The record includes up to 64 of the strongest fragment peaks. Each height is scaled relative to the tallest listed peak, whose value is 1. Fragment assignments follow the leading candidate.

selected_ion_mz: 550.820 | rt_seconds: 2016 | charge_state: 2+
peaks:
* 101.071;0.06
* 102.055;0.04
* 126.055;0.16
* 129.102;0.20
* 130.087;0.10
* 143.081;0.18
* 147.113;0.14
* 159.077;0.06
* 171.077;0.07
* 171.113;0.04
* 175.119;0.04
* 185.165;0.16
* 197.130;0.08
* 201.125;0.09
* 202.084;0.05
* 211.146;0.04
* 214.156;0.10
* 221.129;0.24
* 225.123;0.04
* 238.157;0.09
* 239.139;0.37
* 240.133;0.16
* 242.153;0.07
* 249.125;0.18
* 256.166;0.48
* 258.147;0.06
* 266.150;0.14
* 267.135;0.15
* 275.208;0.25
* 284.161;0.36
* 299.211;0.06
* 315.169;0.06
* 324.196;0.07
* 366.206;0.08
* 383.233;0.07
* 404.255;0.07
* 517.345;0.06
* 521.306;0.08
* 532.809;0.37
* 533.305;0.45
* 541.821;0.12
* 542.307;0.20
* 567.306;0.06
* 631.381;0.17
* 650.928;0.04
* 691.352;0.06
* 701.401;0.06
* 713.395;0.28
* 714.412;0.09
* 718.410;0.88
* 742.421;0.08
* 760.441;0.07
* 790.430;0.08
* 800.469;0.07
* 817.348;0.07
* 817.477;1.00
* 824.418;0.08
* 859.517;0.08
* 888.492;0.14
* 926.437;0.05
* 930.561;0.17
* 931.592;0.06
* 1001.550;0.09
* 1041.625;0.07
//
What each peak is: y1 (147.113), y2 (275.208), y3 (404.255), y5 (631.381), y6 (718.410), y7 (817.477), y8 (930.561), b1 (171.077), b2 (284.161), b3 (383.233), y1-H2O (129.102), y1-NH3 (130.087), b2-H2O (266.150), b2-NH3 (267.135), b3-NH3 (366.206), a1 (143.081), a2 (256.166), precursor-H2O++ (541.821), precursor-NH3++ (542.307), int. SN (202.084), int. EK-H2O (240.133), int. EK (258.147), int. SNL (315.169), imm Q (101.071), imm E (102.055)
Top hit: (+42.01)-QLVSNLEKK (99%)
Monoisotopic mass: 1099.6237 Da
Share of listed intensity explained: 54%
Source protein: Myosin-11 (MYH11, P35749)
Protein positions: 1441-1449
Species: Homo sapiens
Observed mass: 1099.625 Da

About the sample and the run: Sample: Homo sapiens. The digest was prepared with trypsin. Spectra were acquired by HCD fragmentation.